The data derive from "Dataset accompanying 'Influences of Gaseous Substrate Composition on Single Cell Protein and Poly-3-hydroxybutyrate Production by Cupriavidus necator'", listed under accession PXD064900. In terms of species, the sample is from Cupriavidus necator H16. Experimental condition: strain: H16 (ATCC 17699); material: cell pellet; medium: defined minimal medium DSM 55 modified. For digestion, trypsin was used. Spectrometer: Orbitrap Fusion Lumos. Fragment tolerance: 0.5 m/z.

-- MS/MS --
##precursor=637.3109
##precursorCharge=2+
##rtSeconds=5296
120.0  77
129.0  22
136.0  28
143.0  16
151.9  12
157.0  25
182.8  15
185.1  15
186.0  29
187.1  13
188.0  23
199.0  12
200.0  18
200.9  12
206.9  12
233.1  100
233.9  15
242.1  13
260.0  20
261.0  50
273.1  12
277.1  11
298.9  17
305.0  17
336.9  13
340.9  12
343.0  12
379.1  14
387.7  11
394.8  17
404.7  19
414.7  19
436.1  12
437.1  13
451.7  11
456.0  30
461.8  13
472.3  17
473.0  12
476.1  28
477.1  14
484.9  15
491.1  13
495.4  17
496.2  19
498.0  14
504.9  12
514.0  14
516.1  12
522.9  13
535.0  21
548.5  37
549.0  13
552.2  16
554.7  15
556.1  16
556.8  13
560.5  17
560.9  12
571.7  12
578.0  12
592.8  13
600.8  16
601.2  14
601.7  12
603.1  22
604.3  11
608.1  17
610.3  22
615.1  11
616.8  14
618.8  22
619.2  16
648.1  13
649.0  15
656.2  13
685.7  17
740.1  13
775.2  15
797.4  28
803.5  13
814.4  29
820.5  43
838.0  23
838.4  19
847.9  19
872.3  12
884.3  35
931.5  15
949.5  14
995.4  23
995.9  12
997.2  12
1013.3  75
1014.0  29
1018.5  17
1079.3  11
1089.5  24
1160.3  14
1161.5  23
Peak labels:
  260.0 y2 +LK
  740.1 y6
  797.4 y7 +G
  884.3 y8 +S
  1013.3 y9 +E
  1160.3 y10 +F
  261.0 b2 +IF
  129.0 y1-18
  242.1 y2-18
  516.1 b5-18
  233.1 a2
  120.0 imm(F)
Suggested sequence: IFESGM(ox)GEFLK
Chance of being right: 98%
Modifications: oxidation on M6
Formula: C58H88N12O18S
Mass error: +1.0 ppm
Backbone bonds with an ion: 6 of 10
Neutral mass: 1272.607 Da
Stretches of unproven order: M6-F9, L10-K11